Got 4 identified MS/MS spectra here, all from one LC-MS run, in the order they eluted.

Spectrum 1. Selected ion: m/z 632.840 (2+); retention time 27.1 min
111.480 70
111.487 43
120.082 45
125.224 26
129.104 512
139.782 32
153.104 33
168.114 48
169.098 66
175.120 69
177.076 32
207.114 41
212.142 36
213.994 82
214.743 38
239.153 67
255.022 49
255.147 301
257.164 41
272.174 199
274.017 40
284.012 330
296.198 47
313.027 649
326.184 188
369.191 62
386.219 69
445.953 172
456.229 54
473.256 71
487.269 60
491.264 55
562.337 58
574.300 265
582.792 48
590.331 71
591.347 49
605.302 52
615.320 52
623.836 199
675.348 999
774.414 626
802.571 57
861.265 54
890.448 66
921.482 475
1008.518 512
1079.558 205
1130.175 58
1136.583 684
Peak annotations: 175.120 = y1 +R; 272.174 = y2 +P; 386.219 = y3 +N; 487.269 = y4 +T; 574.300 = y5 +S; 675.348 = y6 +T; 774.414 = y7 +V; 921.482 = y8 +F; 1008.518 = y9 +S; 1079.558 = y10 +A; 1136.583 = y11 +G; 257.164 = b3 +KGA; 491.264 = b5 +SF; 590.331 = b6 +V; 255.147 = y2-NH3; 369.191 = y3-NH3; 168.114 = b2-H2O; 169.098 = b2-NH3; 239.153 = b3-H2O; 326.184 = b4-H2O; 473.256 = b5-H2O; 562.337 = a6; 623.836 = precursor-H2O++; 120.082 = Imm-F
Match: KGASFVTSTNPR
Conf.: very strong, 99%
Alternative assignments: n/a
Modified residues: none | Theoretical neutral mass: 1263.6571 Da | Explained intensity: 67% | Species: Homo sapiens

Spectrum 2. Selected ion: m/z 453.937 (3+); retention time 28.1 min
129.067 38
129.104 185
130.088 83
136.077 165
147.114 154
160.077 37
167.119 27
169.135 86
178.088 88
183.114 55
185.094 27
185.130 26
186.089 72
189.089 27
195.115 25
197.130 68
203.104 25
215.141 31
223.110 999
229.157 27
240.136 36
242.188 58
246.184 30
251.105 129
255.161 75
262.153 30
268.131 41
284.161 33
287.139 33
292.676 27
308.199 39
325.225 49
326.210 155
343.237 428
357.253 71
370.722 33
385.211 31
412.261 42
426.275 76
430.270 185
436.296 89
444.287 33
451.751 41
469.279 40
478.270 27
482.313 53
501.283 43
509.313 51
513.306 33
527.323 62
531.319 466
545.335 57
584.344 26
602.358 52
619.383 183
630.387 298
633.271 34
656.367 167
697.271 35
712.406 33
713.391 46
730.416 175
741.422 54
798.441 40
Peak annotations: 147.114 = y1 +K; 246.184 = y2 +V; 430.270 = y4 +SP; 531.319 = y5 +T; 630.387 = y6 +V; 242.188 = b2 +KL; 343.237 = b3 +T; 444.287 = b4 +T; 545.335 = b5 +T; 602.358 = b6 +G; 730.416 = b7 +Q; 129.104 = y1-H2O; 130.088 = y1-NH3; 229.157 = y2-NH3; 412.261 = y4-H2O; 513.306 = y5-H2O; 741.422 = y7-NH3; 370.722 = y7-H2O++; 798.441 = y8-NH3; 325.225 = b3-H2O; 326.210 = b3-NH3; 426.275 = b4-H2O; 527.323 = b5-H2O; 584.344 = b6-H2O; 292.676 = b6-H2O++; 712.406 = b7-H2O; 713.391 = b7-NH3; 169.135 = internal PV-CO; 185.094 = internal SP; 186.089 = internal GQ; 189.089 = internal TS; 197.130 = internal PV; 203.104 = internal TT; 215.141 = internal LT; 284.161 = internal SPV; 287.139 = internal TGQ; 385.211 = internal VTSP
Match: KLTTTGQVTSPVK
Conf.: very strong, 99%
Alternative assignments: n/a
Modified residues: none | Theoretical neutral mass: 1358.7769 Da | Explained intensity: 56% | Species: Homo sapiens

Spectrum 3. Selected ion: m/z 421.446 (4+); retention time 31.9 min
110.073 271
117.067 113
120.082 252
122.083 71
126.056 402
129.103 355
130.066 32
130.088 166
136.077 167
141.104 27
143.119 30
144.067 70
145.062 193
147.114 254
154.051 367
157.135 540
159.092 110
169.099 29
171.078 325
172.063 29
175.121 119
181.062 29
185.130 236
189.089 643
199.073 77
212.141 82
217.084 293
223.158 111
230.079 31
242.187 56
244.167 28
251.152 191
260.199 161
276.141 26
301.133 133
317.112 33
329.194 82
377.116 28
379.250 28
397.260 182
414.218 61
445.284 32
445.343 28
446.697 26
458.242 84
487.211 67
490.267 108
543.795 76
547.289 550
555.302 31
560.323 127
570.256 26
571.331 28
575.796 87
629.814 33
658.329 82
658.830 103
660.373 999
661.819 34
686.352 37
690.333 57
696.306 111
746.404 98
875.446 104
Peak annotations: 147.114 = y1 +K; 260.199 = y2 +I; 397.260 = y3 +H; 560.323 = y4 +Y; 746.404 = y5 +W; 875.446 = y6 +E; 575.796 = y8++ +M[Oxidation]K; 661.819 = y10++ +GD; 690.333 = y11++ +G; 217.084 = b2 +SE; 129.103 = y1-H2O; 130.088 = y1-NH3; 242.187 = y2-H2O; 379.250 = y3-H2O; 543.795 = y8-CH4SO++; 658.329 = y11-CH4SO++; 199.073 = b2-H2O; 189.089 = a2; 230.079 = internal GGD; 317.112 = internal SGGD; 377.116 = internal GGDM[Oxidation]; 414.218 = internal YHI; 487.211 = internal WYH; 110.073 = Imm-H; 136.077 = Imm-Y; 159.092 = Imm-W; 658.830 = y11-CH4SO++ isotope
Match: SESGGDM[Oxidation]KEWYHIK
Conf.: very strong, 99%
Alternative assignments: n/a
Modified residues: oxidation on M7 | Theoretical neutral mass: 1681.7406 Da | Explained intensity: 40% | Species: Homo sapiens

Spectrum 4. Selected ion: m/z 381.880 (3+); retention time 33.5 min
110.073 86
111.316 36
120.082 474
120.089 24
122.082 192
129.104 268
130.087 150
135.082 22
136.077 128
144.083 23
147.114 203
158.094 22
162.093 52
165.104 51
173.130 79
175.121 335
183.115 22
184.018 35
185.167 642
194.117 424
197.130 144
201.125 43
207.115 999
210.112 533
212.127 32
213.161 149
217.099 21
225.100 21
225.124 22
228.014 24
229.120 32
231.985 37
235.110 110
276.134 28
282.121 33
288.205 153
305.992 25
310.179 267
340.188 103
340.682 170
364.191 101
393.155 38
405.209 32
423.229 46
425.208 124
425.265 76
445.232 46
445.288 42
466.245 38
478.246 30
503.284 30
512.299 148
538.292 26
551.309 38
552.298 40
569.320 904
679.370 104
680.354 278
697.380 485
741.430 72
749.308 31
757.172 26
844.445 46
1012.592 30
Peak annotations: 175.121 = y1 +R; 288.205 = y2 +L; 425.265 = y3 +H; 512.299 = y4 +S; 569.320 = y5 +G; 697.380 = y6 +Q; 844.445 = y7 +F; 466.245 = y8++ +S; 213.161 = b2 +VL; 158.094 = y1-NH3; 551.309 = y5-H2O; 552.298 = y5-NH3; 679.370 = y6-H2O; 680.354 = y6-NH3; 340.188 = y6-H2O++; 340.682 = y6-NH3++; 185.167 = a2; 173.130 = internal LS-CO; 183.115 = internal LS-H2O; 201.125 = internal LS; 207.115 = internal SF-CO; 217.099 = internal SF-H2O; 225.100 = internal SH; 235.110 = internal SF; 276.134 = internal FQ; 282.121 = internal GSH; 110.073 = Imm-H; 120.082 = Imm-F
Match: VLSFQGSHLR
Conf.: strong, 90%
Alternative assignments: n/a
Modified residues: none | Theoretical neutral mass: 1142.6196 Da | Explained intensity: 62% | Species: Homo sapiens

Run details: The sample comes from Homo sapiens. Fragmentation = HCD.